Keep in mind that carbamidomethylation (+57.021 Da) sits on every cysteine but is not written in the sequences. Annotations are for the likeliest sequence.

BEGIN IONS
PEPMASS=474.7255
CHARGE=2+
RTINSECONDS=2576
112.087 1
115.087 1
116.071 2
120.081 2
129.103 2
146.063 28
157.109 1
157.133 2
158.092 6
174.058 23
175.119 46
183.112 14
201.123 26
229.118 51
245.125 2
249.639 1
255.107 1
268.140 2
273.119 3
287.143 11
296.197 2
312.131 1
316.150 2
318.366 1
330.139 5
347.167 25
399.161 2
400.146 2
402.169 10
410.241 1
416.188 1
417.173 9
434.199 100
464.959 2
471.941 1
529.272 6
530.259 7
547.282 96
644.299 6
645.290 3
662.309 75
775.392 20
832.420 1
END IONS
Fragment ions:
| m/z | ion |
|---|---|
| 175.119 | y1 |
| 347.167 | y3 |
| 434.199 | y4 |
| 547.282 | y5 |
| 662.309 | y6 |
| 775.392 | y7 |
| 174.058 | b1 |
| 287.143 | b2 |
| 402.169 | b3 |
| 157.109 | y1-H2O |
| 158.092 | y1-NH3 |
| 273.119 | y2-NH3 |
| 330.139 | y3-NH3 |
| 416.188 | y4-H2O |
| 417.173 | y4-NH3 |
| 529.272 | y5-H2O |
| 530.259 | y5-NH3 |
| 644.299 | y6-H2O |
| 146.063 | a1 |
| 183.112 | internal IS-H2O |
| 201.123 | internal IS |
| 229.118 | internal LD |
| 316.150 | internal DIS |
| 112.087 | imm. R-NH3 |
Peptide candidates: {"[+42.0106]-MLDISGDR": "very strong, 99%"}
Molecular formula: C38H65N11O15S
Calculated mass: 947.4382 Da
Precursor mass error: -1.9 ppm
Explained intensity: 95%
Bond coverage: 6 of 7
Species: Homo sapiens
Residues whose order the peaks leave open: G6-D7

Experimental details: Organism of origin: Homo sapiens. The protease used was trypsin. Spectra were acquired by HCD fragmentation.